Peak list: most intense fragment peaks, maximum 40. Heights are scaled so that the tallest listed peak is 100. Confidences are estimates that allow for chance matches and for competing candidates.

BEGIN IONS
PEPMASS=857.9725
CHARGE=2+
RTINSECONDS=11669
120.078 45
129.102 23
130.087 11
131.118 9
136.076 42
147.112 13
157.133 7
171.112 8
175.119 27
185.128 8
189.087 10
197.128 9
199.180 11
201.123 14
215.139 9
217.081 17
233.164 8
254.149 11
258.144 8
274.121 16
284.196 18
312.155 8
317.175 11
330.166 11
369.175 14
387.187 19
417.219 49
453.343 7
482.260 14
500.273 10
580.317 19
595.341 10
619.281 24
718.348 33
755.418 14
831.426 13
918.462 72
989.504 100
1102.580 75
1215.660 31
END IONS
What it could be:
#1 SELGLLLASLVSDNQR - 0.99
Precursor mass error: +2.5 ppm; Cleavages seen: 12 of 15; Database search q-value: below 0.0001; Protein match: Serine/threonine-protein phosphatase 4 regulatory subunit 4-like (A0A5K4F325); Species: Schistosoma mansoni; Measured neutral mass: 1713.930 Da; Residues the ladder does not order: S1-E2, S12-D13, N14-Q15
Ion assignments: internal LA-CO at 157.133; internal LG at 171.112; y1 at 175.119; internal LA at 185.128; a2 at 189.087; internal SL at 201.123; b2 at 217.081; internal LGL at 284.196; b3-H2O at 312.155; b3 at 330.166; b4-H2O at 369.175; b4 at 387.187; y3 at 417.219; b5-H2O at 482.260; b5 at 500.273; b6-H2O at 595.341; y5 at 619.281; y6 at 718.348; y7 at 831.426; y8 at 918.462; y9 at 989.504; y10 at 1102.580; y11 at 1215.660

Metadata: The sample analysed here came from Schistosoma mansoni. Conditions of this sample: material: male head; time: adult, 45 days after mouse infection; sex: male. Digested with trypsin.